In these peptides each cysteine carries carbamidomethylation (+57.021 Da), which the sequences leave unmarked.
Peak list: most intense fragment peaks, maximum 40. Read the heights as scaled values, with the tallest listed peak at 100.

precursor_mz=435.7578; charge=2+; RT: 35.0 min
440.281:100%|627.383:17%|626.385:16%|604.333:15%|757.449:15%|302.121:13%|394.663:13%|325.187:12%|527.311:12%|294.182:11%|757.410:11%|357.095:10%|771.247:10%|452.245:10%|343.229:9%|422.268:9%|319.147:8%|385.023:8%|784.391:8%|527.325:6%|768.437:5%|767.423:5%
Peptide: LMVSPPVK [0.99]
Chemical formula: C40H71N9O10S
Theoretical neutral mass: 869.5045 Da
Precursor error: -3.9 ppm
Share of listed intensity explained: 44%
Bonds covered: 4 of 7
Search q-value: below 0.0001
From protein: Protein-arginine deiminase (PADI6, A0AAA9TGP5)
Measured neutral mass: 869.501 Da
Peak annotations:
294.182: int(PPV)
343.229: y3
440.281: y4
527.325: y5
626.385: y6

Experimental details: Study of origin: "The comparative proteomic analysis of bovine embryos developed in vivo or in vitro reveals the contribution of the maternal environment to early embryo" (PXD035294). The sample was sourced from Bos taurus. The proteins underwent trypsin digestion. These spectra were measured on timsTOF.